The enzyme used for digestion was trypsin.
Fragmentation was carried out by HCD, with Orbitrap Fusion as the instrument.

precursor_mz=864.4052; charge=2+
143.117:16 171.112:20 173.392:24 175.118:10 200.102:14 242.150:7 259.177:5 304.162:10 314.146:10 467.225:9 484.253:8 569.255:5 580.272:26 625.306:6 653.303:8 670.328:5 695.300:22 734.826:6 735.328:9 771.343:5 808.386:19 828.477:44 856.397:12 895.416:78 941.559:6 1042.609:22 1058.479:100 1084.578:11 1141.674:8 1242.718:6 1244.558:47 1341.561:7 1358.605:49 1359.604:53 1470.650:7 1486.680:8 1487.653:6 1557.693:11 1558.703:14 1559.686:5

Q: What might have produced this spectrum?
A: {"AVAQNWYSLDFEER": "confident"}

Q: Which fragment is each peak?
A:
| m/z | ion |
|---|---|
| 143.117 | a2+ |
| 171.112 | b2+ |
| 175.118 | y1+ |
| 200.102 | internal AQ |
| 242.150 | b3+ |
| 304.162 | y2+ |
| 314.146 | internal AQN |
| 467.225 | b5-NH3+ |
| 484.253 | b5+ |
| 580.272 | y4+ |
| 653.303 | b6-NH3+ |
| 670.328 | b6+ |
| 695.300 | y5+ |
| 734.826 | y11-H2O++ |
| 735.328 | y11-NH3++ |
| 808.386 | y6+ |
| 895.416 | y7+ |
| 1058.479 | y8+ |
| 1244.558 | y9+ |
| 1341.561 | y10-NH3+ |
| 1358.605 | y10+ |
| 1359.604 | y10+ isotope |
| 1557.693 | y12+ |
| 1558.703 | y12+ isotope |

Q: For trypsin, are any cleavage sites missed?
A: Zero.

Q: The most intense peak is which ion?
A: m/z 1058.479 is due to y8+, that is, the last 8 residues (YSLDFEER), charge 1+.